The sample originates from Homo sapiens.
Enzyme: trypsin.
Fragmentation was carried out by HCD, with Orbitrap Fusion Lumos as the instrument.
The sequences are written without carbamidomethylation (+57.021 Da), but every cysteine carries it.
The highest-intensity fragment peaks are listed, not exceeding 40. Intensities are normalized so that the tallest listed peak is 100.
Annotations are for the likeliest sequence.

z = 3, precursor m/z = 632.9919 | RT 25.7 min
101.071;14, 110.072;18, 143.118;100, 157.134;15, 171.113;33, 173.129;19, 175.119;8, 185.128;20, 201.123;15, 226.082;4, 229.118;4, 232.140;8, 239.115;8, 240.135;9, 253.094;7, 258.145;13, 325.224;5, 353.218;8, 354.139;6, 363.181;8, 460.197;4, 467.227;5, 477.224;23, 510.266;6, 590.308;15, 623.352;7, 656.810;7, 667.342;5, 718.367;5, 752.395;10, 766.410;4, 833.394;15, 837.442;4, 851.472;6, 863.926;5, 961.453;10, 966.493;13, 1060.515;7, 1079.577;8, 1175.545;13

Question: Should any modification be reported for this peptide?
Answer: Yes, the peptide has formylation on S11.

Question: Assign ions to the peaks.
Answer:
101.071: imm. Q
110.072: imm. H
143.118: a2
171.113: b2
173.129: internal LS-CO
175.119: y1
201.123: internal LS
232.140: y2
239.115: y4(2+)
240.135: b3-H2O
253.094: internal HD
258.145: b3
353.218: b4-H2O
354.139: internal THD
363.181: y3
460.197: y4-NH3
467.227: internal LTHD
477.224: y4
590.308: y5
656.810: y11(2+)
718.367: y6
833.394: y7
837.442: b8
863.926: y15(2+)
961.453: y8
1060.515: y9
1175.545: y10

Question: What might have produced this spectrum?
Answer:
- GLSILTHDVQS[Formyl]QLNMGR, 0.90

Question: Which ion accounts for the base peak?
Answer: m/z 143.118: a2, the first 2 residues (GL), charge 1+, minus CO.